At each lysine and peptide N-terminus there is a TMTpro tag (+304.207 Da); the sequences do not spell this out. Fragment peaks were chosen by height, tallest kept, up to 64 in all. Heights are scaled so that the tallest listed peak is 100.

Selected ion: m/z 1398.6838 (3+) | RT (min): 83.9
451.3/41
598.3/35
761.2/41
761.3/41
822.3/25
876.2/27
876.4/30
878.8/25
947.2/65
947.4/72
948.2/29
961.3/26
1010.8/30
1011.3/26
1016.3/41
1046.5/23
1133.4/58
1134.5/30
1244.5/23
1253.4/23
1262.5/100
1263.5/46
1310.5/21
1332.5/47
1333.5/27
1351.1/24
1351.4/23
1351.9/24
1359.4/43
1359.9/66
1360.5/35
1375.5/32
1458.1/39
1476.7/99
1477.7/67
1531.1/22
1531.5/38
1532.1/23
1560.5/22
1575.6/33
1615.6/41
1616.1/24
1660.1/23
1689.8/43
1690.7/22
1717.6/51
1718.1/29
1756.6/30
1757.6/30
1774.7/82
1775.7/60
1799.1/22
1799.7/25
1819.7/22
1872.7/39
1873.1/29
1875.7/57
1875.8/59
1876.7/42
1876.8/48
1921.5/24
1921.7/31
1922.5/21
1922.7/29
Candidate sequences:
1. HDSEQDNSDNNTIFVQGLGENVTIESVADYFK | 0.99
Mods: only the fixed ones | Monoisotopic mass: 4193.0322 Da | From protein: RNA-binding protein FUS (FUS, P35637) | Location: 275-306 | Organism: Homo sapiens | Observed mass: 4193.030 Da
Ions assigned: {"451.3": "y1", "598.3": "y2", "761.3": "y3", "822.3": "b12-H2O(2+)", "876.4": "y4", "947.4": "y5", "961.3": "b14(2+)", "1010.8": "b15(2+)", "1016.3": "b6", "1046.5": "y6", "1133.4": "y7", "1134.5": "y7 13C", "1253.4": "b20(2+)", "1262.5": "y8", "1263.5": "y8 13C", "1310.5": "b21(2+)", "1332.5": "b9", "1333.5": "b9 13C", "1351.1": "b22-NH3(2+) or b22-H2O(2+)", "1359.9": "b22(2+)", "1375.5": "y9", "1476.7": "y10", "1477.7": "y10 13C", "1531.5": "b25(2+)", "1560.5": "b11", "1575.6": "y11", "1660.1": "b28(2+)", "1689.8": "y12", "1690.7": "y12 13C", "1717.6": "b29(2+)", "1756.6": "b13-H2O", "1774.7": "b13", "1775.7": "b13 13C", "1799.1": "b30(2+)", "1819.7": "y30(2+)", "1872.7": "b31(2+)", "1875.8": "y14", "1876.7": "y14 13C", "1921.7": "b14"}

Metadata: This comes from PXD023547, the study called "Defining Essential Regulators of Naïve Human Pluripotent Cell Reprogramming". Source species: Homo sapiens. Sample details: material: pluripotent stem cell chromatin; extract: anti-PCGF3+5 chromatin immunoprecipitation (RIME). The digesting enzyme was trypsin. MS/MS on Orbitrap Fusion Lumos, fragmentation by CID. Fragments were measured at unit resolution, so match them within 0.5 m/z.